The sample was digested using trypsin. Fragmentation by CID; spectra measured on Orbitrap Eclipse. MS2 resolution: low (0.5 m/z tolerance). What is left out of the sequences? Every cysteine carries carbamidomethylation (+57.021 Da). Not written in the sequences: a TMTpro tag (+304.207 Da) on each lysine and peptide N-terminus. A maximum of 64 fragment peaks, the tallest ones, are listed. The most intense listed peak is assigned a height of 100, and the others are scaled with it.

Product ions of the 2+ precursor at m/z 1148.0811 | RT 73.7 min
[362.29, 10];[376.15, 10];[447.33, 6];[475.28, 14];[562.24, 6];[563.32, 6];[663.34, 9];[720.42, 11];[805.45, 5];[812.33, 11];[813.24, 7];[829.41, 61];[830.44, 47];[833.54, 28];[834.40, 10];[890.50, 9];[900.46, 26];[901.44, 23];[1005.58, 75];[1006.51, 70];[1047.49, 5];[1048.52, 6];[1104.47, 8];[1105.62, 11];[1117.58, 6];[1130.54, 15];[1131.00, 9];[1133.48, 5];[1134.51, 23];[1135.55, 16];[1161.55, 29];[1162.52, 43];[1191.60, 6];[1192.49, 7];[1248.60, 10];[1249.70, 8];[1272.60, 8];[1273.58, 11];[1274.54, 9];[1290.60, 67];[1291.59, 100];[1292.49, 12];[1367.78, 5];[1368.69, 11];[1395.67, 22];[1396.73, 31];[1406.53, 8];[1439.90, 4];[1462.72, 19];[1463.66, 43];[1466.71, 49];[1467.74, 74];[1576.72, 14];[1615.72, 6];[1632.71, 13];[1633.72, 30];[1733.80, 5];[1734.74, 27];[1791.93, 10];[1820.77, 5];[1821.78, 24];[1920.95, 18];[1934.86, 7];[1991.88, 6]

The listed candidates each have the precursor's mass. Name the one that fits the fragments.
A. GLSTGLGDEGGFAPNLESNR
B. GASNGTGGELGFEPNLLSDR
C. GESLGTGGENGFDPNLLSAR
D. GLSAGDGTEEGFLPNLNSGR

Option A. Matched fragment ions of the b and y series: 24 for A, 1 for B, 1 for C and 6 for D.

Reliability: 99%
What each peak is: 376.15 y3+ | 829.41 y7+ | 900.46 y8+ | 1047.49 y9+ | 1104.47 y10+ | 1161.55 y11+ | 1290.60 y12+ | 1462.72 y14+ | 1632.71 y16+ | 1733.80 y17+ | 1820.77 y18+ | 362.29 b1+ | 475.28 b2+ | 562.24 b3+ | 663.34 b4+ | 720.42 b5+ | 833.54 b6+ | 890.50 b7+ | 1005.58 b8+ | 1134.51 b9+ | 1191.60 b10+ | 1248.60 b11+ | 1395.67 b12+ | 1466.71 b13+ | 812.33 y7-NH3+ | 1272.60 y12-H2O+ | 1273.58 y12-NH3+ | 1615.72 y16-NH3+ | 1117.58 b9-NH3+ | 447.33 a2+ | 805.45 a6+ | 1367.78 a12+ | 813.24 y7-NH3+ 13C | 834.40 b6+ 13C | 1135.55 b9+ 13C | 1249.70 b11+ 13C | 1274.54 y12-NH3+ 13C